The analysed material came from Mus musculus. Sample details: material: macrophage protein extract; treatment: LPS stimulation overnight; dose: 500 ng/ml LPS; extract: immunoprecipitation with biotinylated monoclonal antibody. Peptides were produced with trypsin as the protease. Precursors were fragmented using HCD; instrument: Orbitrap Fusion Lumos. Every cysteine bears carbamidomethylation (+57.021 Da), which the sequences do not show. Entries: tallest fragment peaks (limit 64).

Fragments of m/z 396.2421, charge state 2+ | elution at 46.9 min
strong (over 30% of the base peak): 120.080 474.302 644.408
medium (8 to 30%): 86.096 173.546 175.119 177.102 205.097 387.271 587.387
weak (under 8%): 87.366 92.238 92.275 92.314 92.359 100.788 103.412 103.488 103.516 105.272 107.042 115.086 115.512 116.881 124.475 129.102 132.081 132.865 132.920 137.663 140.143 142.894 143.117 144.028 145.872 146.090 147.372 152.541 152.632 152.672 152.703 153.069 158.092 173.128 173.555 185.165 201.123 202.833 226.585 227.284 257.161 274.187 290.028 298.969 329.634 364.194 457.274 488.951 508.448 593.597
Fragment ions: 120.080 [imm F]; 644.408 [y(6)]; 474.302 [y(4)]; 86.096 [imm L/I]; 587.387 [y(5)]; 175.119 [y(1)]; 205.097 [b(2)]; 177.102 [a(2)]; 457.274 [y(4)-NH3]; 158.092 [y(1)-NH3]
Sequences that fit:
1. FGLLVSR (prob. 0.85)
2. FGLLSVR (prob. 0.10)
Elemental formula: C37H62N10O9; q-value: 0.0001; Organism: Mus musculus; Observed mass: 790.470 Da